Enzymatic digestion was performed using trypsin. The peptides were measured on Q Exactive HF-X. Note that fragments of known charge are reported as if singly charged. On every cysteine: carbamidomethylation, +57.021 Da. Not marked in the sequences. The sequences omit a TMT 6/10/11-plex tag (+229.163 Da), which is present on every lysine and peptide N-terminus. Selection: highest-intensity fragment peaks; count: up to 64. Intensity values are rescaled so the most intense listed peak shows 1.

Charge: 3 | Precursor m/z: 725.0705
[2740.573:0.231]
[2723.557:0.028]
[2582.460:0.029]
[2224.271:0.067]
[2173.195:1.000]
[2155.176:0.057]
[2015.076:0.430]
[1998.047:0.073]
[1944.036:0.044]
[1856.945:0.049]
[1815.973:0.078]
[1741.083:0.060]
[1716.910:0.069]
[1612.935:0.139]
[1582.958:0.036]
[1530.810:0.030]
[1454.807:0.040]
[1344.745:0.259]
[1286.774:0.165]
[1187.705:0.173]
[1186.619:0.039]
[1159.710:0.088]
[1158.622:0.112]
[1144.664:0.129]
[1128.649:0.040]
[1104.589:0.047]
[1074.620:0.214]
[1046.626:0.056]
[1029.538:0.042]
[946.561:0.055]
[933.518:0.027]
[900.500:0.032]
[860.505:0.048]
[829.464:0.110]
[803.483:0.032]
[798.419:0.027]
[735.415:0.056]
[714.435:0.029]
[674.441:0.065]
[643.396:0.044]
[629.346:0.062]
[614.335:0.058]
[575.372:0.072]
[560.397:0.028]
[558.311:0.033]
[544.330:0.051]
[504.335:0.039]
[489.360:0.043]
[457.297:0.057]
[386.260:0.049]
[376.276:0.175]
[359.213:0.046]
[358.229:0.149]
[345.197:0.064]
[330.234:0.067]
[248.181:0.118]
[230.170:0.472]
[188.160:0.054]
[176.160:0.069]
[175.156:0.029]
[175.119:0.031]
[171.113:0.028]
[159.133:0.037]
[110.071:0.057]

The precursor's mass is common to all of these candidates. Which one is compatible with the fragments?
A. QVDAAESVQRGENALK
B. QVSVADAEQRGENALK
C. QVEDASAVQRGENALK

B, i.e. QVSVADAEQRGENALK. Count of matched b and y ions: 12 for A, 19 for B and 12 for C.

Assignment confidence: near certain
Peak labels: 230.170: tag ion; 330.234: a1; 358.229: b1; 376.276: y1; 457.297: b2; 489.360: y2; 544.330: b3; 560.397: y3; 643.396: b4; 674.441: y4; 714.435: b5; 803.483: y5; 829.464: b6; 860.505: y6; 900.500: b7; 1029.538: b8; 1144.664: y8; 1344.745: y10; 1530.810: y12; 1716.910: y14; 1815.973: y15; 2173.195: prec